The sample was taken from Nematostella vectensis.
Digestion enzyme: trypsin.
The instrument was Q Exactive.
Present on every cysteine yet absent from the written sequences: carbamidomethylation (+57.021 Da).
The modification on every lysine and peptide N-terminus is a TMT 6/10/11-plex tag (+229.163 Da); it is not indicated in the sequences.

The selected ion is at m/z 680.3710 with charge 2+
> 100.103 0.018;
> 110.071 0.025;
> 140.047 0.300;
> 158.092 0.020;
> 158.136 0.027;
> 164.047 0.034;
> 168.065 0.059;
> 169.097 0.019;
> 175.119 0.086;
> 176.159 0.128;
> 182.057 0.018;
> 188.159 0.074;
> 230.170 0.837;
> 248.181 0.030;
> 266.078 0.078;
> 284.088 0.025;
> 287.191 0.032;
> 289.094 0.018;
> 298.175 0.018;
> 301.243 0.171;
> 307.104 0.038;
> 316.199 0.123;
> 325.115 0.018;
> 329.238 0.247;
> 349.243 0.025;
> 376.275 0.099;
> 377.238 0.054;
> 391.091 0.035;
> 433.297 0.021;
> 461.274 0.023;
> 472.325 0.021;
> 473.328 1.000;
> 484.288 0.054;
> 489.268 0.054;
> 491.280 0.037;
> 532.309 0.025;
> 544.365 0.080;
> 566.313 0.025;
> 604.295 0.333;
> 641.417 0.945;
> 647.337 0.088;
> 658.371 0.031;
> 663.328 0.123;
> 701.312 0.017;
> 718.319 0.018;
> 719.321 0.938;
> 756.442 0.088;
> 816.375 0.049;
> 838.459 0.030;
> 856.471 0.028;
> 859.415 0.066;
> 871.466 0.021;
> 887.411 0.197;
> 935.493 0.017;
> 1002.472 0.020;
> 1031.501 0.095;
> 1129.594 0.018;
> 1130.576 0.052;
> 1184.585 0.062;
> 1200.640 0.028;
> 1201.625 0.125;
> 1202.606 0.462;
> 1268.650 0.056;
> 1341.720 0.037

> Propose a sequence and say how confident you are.
VCDDPAPK - secure

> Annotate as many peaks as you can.
int PA (169.10), tag ion (230.17), a(1)+ (301.24), b(1)+ (329.24), y(1)+ (376.28), int CDD (391.09), a(2)+ (461.27), y(2)+ (473.33), b(2)+ (489.27), y(3)+ (544.37), b(3)+ (604.30), y(4)+ (641.42), b(4)-H2O+ (701.31), b(4)+ (719.32), y(5)+ (756.44), b(5)+ (816.38), a(6)+ (859.42), y(6)+ (871.47), b(6)+ (887.41), y(7)+ (1031.50)

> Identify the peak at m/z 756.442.
m/z 756.442 represents y(5)+, namely the last 5 residues (DPAPK), charge 1+.

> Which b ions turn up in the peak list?
b1, b2, b3, b4, b5 and b6.

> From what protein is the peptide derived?
Uncharacterized protein (NEMVEDRAFT_v1g138181, A7SYQ3), residues 28 to 35; number of other genes with the same peptide: 1.